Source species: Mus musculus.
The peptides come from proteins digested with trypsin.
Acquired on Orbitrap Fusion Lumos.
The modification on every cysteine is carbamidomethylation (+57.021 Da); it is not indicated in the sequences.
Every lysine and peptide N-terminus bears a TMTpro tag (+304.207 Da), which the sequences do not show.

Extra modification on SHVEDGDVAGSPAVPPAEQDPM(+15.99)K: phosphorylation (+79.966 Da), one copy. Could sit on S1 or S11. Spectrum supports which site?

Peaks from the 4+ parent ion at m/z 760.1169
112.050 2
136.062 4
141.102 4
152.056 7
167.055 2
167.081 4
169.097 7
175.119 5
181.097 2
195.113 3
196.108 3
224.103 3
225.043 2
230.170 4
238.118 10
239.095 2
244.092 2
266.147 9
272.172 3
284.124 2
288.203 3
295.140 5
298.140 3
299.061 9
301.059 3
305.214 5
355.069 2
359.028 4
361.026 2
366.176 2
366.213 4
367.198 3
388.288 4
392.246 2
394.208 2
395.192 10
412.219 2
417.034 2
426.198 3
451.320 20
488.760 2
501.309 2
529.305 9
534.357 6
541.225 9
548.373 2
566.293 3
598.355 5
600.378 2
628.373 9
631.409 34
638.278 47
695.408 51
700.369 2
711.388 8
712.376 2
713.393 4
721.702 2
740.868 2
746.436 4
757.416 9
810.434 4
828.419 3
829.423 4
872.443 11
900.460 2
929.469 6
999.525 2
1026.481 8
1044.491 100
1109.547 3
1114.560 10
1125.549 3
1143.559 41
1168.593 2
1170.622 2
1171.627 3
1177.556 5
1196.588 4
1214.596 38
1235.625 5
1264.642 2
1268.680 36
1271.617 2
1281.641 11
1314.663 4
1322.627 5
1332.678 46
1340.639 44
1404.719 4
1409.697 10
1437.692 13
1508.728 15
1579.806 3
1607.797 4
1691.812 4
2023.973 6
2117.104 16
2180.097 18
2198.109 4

S11 bears the modification, and the peptide is SHVEDGDVAGS(+79.97)PAVPPAEQDPM(+15.99)K. On the basis of b7 at 1044.491, b8 at 1143.559 and b9 at 1214.596, the site that fits is S11, not S1.

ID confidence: almost certain, 99%
Labelled peaks: y1 at 451.320, y2 at 598.355, y3 at 695.408, y4 at 810.434, y8 at 1235.625, y9 at 1332.678, b1 at 392.246, b2 at 529.305, b3 at 628.373, b4 at 757.416, b5 at 872.443, b6 at 929.469, b7 at 1044.491, b8 at 1143.559, b9 at 1214.596, b10 at 1271.617, y2-CH4SO at 534.357, y3-CH4SO at 631.409, y4-CH4SO at 746.436, y8-CH4SO at 1171.627, y9-CH4SO at 1268.680, y9-H2O at 1314.663, b7-H2O at 1026.481, b8-H2O at 1125.549, b9-H2O at 1196.588, b11-H3PO4 at 1340.639, b12-H3PO4 at 1437.692, b13-H3PO4 at 1508.728, b14-H3PO4 at 1607.797, a2 at 501.309, a3 at 600.378, internal PA-CO at 141.102, internal PA at 169.097, internal PP at 195.113, internal QD at 244.092, internal PAE at 298.140, internal HVE at 366.176, internal PPAE at 395.192, internal PAEQ at 426.198, internal PAEQD at 541.225, internal PPAEQD at 638.278, intact tag at 305.214